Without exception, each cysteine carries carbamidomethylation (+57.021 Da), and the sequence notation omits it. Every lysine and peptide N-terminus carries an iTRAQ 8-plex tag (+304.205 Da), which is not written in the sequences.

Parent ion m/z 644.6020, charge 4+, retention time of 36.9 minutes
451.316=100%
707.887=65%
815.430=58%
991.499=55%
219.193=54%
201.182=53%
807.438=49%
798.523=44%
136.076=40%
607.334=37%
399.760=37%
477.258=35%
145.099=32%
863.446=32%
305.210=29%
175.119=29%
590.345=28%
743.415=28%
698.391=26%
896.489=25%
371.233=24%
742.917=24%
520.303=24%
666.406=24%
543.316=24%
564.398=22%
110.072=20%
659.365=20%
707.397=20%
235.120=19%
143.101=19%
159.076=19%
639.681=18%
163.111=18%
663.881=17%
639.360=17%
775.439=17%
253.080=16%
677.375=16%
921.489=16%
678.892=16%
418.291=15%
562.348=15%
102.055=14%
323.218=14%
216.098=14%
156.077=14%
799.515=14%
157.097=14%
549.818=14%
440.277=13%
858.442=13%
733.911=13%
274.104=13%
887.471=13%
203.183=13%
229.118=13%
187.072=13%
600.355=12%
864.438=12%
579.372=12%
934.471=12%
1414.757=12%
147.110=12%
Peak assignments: 102.055 [imm E], 110.072 [imm H], 274.104 [int. SAD], 305.210 [tag ion], 399.760 [y4^2], 451.316 [y1], 477.258 [b2], 543.316 [y7^2], 562.348 [a3], 564.398 [y2], 590.345 [b3], 659.365 [b4-18], 677.375 [b4], 678.892 [y10^2], 743.415 [y11^2], 798.523 [y4], 863.446 [b6], 934.471 [b7], 991.499 [b8]
Possible identities:
#1 GDISADAGVEGTISAEPHIK - 99%
Mods: only the fixed ones | Theoretical neutral mass: 2574.3751 Da | Matched intensity: 36% | Measured neutral mass: 2574.379 Da | Order taken from the database: G1-D2, A5-D6, G11-I13, S14-E16, P17-H18

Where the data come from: The biological source of the sample is Penaeus vannamei. Experimental condition: material: hepatopancreas; treatment: white spot syndrome virus infection; time: 12 h post infection. Protein cleavage by trypsin. The instrument used was Q Exactive HF.